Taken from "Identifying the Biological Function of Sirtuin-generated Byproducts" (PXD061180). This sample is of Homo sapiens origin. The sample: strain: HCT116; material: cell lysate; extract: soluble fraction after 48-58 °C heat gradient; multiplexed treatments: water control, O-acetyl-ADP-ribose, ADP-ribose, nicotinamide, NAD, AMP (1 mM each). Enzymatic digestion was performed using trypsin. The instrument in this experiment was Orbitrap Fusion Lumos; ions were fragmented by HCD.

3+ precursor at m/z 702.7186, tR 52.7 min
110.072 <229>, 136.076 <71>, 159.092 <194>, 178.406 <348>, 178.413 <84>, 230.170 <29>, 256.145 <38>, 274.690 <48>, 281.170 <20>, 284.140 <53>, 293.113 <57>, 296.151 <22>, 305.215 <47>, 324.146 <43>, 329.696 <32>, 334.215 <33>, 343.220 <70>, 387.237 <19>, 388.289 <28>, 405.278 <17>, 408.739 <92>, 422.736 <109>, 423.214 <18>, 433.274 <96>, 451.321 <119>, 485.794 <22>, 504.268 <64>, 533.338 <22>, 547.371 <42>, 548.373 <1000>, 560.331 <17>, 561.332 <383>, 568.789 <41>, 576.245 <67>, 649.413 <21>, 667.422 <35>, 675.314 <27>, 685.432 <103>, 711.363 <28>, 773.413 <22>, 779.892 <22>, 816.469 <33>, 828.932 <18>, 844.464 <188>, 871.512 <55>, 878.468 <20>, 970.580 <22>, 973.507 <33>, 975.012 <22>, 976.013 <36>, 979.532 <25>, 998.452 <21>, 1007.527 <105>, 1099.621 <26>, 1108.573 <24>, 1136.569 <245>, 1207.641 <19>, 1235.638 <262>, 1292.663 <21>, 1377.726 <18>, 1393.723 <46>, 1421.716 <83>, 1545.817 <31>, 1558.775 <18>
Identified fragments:
* 451.321 = y1
* 548.373 = y2
* 274.690 = y2(2+)
* 685.432 = y3
* 343.220 = y3(2+)
* 871.512 = y4
* 970.580 = y5
* 485.794 = y5(2+)
* 1099.621 = y6
* 1545.817 = y9
* 773.413 = y9(2+)
* 433.274 = b1
* 561.332 = b2
* 844.464 = b4
* 1007.527 = b5
* 1136.569 = b6
* 1235.638 = b7
* 1421.716 = b8
* 1558.775 = b9
* 779.892 = b9(2+)
* 667.422 = y3-H2O
* 828.932 = y10-NH3(2+)
* 405.278 = a1
* 533.338 = a2
* 816.469 = a4
* 979.532 = a5
* 1108.573 = a6
* 1207.641 = a7
* 1393.723 = a8
* 256.145 = PW-CO internal
* 284.140 = PW internal
* 293.113 = YE internal
* 296.151 = WH-CO internal
* 324.146 = WH internal
* 423.214 = VWH internal
* 576.245 = PWYE internal
* 675.314 = PWYEV internal
* 110.072 = imm H
* 136.076 = imm Y
* 159.092 = imm W
* 305.215 = tag ion
Interpretation: [TMTpro]-QQPWYEVWHPK[TMTpro] (99%)
Modifications: a TMTpro tag on the N-terminus and a TMTpro tag on K11
Elemental formula: C89[13C]14H146N20[15N]4O23
Error: -0.2 ppm
Share of listed intensity explained: 77%
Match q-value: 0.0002
Precursor neutral mass: 2105.134 Da
Order not shown by the fragments: P3-W4